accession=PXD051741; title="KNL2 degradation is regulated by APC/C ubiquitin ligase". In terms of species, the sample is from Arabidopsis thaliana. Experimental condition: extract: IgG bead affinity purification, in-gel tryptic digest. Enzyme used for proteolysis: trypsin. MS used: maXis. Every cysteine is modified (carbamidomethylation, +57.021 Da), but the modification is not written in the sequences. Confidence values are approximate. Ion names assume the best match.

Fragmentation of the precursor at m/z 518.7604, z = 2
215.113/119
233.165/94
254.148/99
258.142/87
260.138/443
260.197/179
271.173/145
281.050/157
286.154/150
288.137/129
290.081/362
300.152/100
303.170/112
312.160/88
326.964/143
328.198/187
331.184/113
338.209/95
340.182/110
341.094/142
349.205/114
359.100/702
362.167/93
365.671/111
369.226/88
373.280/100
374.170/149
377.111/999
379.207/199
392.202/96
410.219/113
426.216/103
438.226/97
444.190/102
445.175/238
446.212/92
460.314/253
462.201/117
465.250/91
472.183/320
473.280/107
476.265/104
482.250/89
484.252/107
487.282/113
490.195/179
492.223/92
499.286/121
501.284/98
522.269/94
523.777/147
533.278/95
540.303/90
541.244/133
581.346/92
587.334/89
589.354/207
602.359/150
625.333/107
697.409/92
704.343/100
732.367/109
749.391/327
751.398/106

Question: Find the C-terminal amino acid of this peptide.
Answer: Lysine (K)

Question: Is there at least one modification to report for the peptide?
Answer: No.

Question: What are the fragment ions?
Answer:
  260.197 y2
  373.280 y3
  460.314 y4
  589.354 y5
  749.391 y6
  288.137 b2
  732.367 y6-NH3
  260.138 a2

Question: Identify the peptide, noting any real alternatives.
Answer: {"TWCESILK": "99%"}